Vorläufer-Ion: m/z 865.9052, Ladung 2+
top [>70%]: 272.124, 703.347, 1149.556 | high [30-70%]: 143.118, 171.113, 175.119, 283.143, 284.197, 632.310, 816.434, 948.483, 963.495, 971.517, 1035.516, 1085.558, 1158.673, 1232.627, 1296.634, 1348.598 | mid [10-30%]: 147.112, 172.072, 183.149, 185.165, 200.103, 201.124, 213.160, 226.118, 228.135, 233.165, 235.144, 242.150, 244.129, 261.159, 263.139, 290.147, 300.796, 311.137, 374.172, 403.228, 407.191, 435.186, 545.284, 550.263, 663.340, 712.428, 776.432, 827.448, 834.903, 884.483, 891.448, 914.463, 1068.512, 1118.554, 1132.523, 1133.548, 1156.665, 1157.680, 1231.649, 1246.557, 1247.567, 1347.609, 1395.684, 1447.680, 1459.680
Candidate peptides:
1. GDVYFNSGDLLM(+15.99)IDR - 99%
PTMs: oxidation on M12; Chemical formula: C75H115N19O26S; Calculated monoisotopic mass: 1729.7981 Da; Error: -1.3 ppm; Matched intensity: 44%; Backbone bonds with an ion: 12 of 14; Neutral mass: 1729.796 Da
Ions assigned: y1 = 175.119, y2 = 290.147, y3 = 403.228, y4 = 550.263, y5 = 663.340, y6 = 776.432, y7 = 891.448, y8 = 948.483, y9 = 1035.516, y10 = 1149.556, y11 = 1296.634, y12 = 1459.680, b3 = 272.124, b4 = 435.186, y8-CH4SO = 884.483, y9-CH4SO = 971.517, y10-CH4SO = 1085.558, y10-NH3 = 1132.523, y11-CH4SO = 1232.627, y12-CH4SO = 1395.684, a3 = 244.129, a4 = 407.191

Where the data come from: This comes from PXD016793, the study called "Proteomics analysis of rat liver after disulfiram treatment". Species sampled: Rattus norvegicus. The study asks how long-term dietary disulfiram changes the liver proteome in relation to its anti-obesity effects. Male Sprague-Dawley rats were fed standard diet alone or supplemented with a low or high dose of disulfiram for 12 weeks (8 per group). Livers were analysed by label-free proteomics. Digestion: trypsin. The peptide ions were fragmented by HCD; the mass spectrometer was Q Exactive.